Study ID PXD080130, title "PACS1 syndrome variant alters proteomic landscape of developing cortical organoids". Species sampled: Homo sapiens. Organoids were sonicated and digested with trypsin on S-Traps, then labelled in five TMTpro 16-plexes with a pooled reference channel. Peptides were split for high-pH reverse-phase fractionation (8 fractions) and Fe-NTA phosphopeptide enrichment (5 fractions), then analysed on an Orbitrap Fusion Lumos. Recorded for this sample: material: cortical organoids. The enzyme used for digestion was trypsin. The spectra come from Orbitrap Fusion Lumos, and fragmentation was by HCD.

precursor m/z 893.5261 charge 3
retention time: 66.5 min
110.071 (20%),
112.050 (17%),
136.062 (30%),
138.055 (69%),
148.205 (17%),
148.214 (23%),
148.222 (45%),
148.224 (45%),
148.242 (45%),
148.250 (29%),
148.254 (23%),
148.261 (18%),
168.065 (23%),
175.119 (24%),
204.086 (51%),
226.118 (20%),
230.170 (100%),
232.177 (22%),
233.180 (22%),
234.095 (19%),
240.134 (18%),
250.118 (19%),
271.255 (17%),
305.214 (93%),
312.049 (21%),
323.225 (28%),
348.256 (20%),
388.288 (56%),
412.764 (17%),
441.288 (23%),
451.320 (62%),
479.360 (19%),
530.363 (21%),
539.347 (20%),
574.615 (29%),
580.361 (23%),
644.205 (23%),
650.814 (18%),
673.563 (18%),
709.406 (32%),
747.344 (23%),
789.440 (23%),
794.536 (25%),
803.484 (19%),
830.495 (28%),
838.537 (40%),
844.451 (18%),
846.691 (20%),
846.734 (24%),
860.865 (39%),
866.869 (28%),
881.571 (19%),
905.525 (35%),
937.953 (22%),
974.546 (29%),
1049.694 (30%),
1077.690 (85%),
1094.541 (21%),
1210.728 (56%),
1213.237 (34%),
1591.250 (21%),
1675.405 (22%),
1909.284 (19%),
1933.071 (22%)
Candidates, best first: {"(tmtpro)-GK(tmtpro)SPVPK(tmtpro)S(ph)PVEEK(tmtpro)": "99%"}
Modified residues: a TMTpro tag on the N-terminus, a TMTpro tag on K2, a TMTpro tag on K7, phosphorylation on S8 and a TMTpro tag on K13; Chemical formula: C93[13C]28H205N20[15N]8O35P; Matched intensity: 29%; Cleavages seen: 7 of 12; Species: Homo sapiens; Order taken from the database: G1-K2, P4-V5, P6-S8, P9-V10
Assigned peaks:
- whole tag, 305.214
- b3++, 441.288
- y1, 451.320
- b5++, 539.347
- y2, 580.361
- y3, 709.406
- b2, 794.536
- b8-H3PO4++, 838.537
- parent-H3PO4+++, 860.865
- b3, 881.571
- y5, 905.525
- y6-H3PO4, 974.546
- a5, 1049.694
- b5, 1077.690